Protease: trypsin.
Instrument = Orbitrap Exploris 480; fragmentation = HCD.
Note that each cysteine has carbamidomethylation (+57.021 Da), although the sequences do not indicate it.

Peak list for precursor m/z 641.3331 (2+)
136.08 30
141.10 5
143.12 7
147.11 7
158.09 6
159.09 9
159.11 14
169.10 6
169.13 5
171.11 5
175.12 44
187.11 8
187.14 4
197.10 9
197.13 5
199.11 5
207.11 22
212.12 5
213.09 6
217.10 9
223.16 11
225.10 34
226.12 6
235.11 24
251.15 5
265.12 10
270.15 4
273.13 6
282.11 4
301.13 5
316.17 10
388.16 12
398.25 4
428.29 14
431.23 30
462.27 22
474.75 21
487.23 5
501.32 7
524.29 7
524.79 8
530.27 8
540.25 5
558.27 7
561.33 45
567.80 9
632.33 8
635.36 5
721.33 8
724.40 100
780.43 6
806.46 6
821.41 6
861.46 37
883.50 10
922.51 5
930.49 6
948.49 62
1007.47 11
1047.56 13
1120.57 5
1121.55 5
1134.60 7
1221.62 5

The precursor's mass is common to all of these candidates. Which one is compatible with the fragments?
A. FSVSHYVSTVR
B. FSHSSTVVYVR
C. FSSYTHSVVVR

Final answer: A, FSVSHYVSTVR.

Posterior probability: 99%
Ions assigned: 175.12 = y1+, 462.27 = y4+, 561.33 = y5+, 724.40 = y6+, 861.46 = y7+, 431.23 = y7++, 948.49 = y8+, 474.75 = y8++, 1047.56 = y9+, 524.29 = y9++, 1134.60 = y10+, 567.80 = y10++, 235.11 = b2+, 558.27 = b5+, 721.33 = b6+, 158.09 = y1-NH3+, 930.49 = y8-H2O+, 217.10 = b2-H2O+, 316.17 = b3-H2O+, 540.25 = b5-H2O+, 207.11 = a2+, 530.27 = a5+, 632.33 = parent-H2O++, 159.11 = int SV-CO, 169.10 = int SV-H2O, 187.11 = int SV, 197.10 = int SH-CO, 225.10 = int SH, 273.13 = int HY-CO, 301.13 = int HY, 487.23 = int VSHY, 136.08 = immonium Y, 524.79 = y9++ isotope